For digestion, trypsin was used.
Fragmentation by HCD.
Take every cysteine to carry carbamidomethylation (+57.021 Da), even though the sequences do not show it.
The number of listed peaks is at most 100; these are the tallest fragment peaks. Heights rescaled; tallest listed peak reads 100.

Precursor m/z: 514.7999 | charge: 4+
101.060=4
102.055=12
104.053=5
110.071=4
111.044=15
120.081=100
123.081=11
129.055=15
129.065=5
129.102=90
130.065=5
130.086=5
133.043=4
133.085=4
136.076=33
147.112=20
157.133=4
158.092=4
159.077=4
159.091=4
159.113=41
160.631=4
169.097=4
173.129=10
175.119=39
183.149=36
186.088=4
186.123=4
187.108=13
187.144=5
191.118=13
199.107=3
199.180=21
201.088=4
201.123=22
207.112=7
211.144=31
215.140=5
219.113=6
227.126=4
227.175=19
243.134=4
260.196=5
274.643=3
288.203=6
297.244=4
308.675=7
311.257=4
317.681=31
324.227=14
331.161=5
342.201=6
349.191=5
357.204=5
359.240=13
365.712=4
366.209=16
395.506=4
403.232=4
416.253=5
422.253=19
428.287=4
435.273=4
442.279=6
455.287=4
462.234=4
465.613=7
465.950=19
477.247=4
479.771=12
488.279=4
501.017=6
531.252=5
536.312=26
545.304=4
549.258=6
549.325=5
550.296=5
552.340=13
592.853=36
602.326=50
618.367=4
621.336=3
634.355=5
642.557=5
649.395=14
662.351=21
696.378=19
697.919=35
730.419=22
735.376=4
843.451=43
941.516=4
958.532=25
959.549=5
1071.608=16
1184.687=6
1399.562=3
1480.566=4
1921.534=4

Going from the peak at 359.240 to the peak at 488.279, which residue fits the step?
The observed gap, 129.039, agrees with the residue mass of glutamate (E), 129.043.

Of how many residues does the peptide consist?
18 amino acid residues.

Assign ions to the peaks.
y1 +R 175.119, y2 +L 288.203, y3 +A 359.240, y4 +E 488.279, y5 +N 602.326, y6 +K 730.419, y6++ 365.712, y7++ +L 422.253, y8 +D 958.532, y8++ 479.771, y9 +L 1071.608, y9++ 536.312, y10 +L 1184.687, y10++ 592.853, y11++ +L 649.395, y12++ +P 697.919, y12+++ 465.613, b2 +AF 219.113, b4 +KD 462.234, b5 +S 549.258, b6 +I 662.351, y1-NH3 158.092, y6-NH3++ 357.204, y8-NH3 941.516, b5-H2O 531.252, a2 191.118, a6 634.355, internal IPL 324.227, internal KDS 331.161, internal LLD 342.201, internal LLLD 455.287, internal PLLLD 552.340, Imm-E 102.055, Imm-F 120.081

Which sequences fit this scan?
AFKDSIPLLLDLKNEALR - 0.99

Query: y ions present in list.
y1, y2, y3, y4, y5, y6, y7, y8, y9, y10, y11 and y12.

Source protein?
Dynein axonemal heavy chain 10 (DNAH10, Q8IVF4), residues 1327 to 1344.

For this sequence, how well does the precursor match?
m/z calculated: 514.8005. Resulting error: -1.1 ppm.

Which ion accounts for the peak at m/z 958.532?
It is y8 at m/z 958.532: the last 8 residues (DLKNEALR), charge 1+.